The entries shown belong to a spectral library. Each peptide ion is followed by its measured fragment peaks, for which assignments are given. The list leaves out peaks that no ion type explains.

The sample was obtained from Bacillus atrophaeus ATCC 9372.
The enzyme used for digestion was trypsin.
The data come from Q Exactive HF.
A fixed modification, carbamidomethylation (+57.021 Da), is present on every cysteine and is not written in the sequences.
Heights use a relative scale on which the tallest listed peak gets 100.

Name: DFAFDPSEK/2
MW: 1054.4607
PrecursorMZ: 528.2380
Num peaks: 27
84.045 1 Imm-E-H2O
84.081 5 Imm-K-NH3
88.040 2 a(1)
102.055 2 Imm-E
120.081 22 Imm-F
129.102 7 y(1)-H2O
130.086 3 y(1)-NH3
147.112 3 y(1)
157.096 1 int(PS-CO)
185.092 2 int(PS)
191.117 4 int(FA-CO)
219.112 3 int(FA)
235.107 100 a(2)
245.092 2 b(2)-H2O
258.144 3 y(2)-H2O
263.102 34 b(2)
276.155 4 y(2)
296.123 4 int(PSE-H2O)
314.134 4 int(PSE)
334.138 7 b(3)
345.177 1 y(3)-H2O
363.186 3 y(3)
442.228 7 y(4)-H2O
460.239 71 y(4)
575.266 8 y(5)
722.333 14 y(6)
793.370 27 y(7)
ID confidence: secure, 99%

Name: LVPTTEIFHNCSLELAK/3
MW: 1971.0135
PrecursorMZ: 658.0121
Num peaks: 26
147.112 30 y(1)
171.112 37 int(PT-CO)
185.164 100 a(2)
197.127 10 int(VP)
199.107 17 int(PT)
213.158 26 b(2)
218.149 27 y(2)
231.096 9 int(TE)
331.234 21 y(3)
429.198 20 int(PTTE)
460.278 10 y(4)
536.268 12 y(9) 2+
542.281 9 int(PTTEI)
587.295 45 y(15) 3+
609.801 14 y(10) 2+
660.396 11 y(6)
666.339 14 y(11) 2+
781.385 63 y(13) 2+
820.418 11 y(7)
823.405 10 y(14)-NH3 2+
831.920 82 y(14) 2+
871.930 9 y(15)-NH3 2+
880.440 50 y(15) 2+
934.453 34 y(8)
1071.517 31 y(9)
1218.592 30 y(10)
ID confidence: secure, 99%